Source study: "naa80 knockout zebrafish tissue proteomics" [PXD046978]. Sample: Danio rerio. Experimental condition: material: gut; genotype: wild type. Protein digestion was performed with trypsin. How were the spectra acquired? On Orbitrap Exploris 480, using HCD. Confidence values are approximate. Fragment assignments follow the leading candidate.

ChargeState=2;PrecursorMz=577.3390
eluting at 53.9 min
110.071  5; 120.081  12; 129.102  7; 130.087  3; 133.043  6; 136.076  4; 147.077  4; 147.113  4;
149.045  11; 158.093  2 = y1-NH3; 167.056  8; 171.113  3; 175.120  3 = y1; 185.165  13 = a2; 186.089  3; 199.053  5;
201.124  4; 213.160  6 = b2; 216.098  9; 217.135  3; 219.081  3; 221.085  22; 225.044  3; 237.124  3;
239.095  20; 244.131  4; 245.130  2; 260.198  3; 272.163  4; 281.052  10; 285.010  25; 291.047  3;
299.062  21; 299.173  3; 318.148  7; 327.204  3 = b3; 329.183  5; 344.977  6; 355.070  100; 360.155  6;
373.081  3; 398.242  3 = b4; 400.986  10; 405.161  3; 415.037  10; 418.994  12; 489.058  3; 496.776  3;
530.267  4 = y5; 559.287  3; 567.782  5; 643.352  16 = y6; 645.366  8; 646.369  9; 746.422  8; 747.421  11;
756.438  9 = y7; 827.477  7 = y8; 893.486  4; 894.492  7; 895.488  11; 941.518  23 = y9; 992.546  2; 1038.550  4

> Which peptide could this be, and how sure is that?
#1 LVNAIINSGPR 99%

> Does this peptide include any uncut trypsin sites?
There are none.